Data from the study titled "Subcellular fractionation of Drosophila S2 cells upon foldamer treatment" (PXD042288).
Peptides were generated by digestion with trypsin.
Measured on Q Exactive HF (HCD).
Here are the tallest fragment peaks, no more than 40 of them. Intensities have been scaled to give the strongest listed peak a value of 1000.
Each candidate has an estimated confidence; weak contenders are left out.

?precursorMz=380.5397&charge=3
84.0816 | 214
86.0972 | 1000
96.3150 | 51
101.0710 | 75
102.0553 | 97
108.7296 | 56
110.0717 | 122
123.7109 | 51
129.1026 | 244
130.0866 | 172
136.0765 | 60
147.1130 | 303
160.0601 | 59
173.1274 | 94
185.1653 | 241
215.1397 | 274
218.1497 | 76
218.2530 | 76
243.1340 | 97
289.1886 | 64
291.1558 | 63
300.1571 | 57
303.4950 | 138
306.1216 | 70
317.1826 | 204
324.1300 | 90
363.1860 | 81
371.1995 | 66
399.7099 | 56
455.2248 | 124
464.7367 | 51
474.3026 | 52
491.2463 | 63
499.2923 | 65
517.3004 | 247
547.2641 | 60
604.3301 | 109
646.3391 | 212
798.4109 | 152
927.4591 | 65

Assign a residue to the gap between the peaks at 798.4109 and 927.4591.
gap=129.0482; residue=glutamate (E); residue mass=129.0426

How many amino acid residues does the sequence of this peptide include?
The peptide is 10 residues long.

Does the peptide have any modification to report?
No modifications to list.

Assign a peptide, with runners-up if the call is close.
VIEGHLQSEK, 0.99

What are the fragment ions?
ion	m/z
y(1) +K	147.1130
y(3) +SE	363.1860
y(4) +Q	491.2463
y(5) +L	604.3301
y(6)^2+ +H	371.1995
y(7) +G	798.4109
y(7)^2+	399.7099
y(8) +E	927.4591
y(1)-H2O	129.1026
y(1)-NH3	130.0866
y(8)-H2O^2+	455.2248
a(2)	185.1653
internal-IE-CO	215.1397
internal-IE	243.1340
internal-IEG	300.1571
internal-EGH-H2O	306.1216
internal-EGH	324.1300
imm K-NH3	84.0816
imm L/I	86.0972
imm Q	101.0710
imm E	102.0553
imm H	110.0717

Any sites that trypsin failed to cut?
None.

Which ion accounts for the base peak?
m/z 86.0972 is due to imm L/I, that is, the immonium ion of leucine or isoleucine.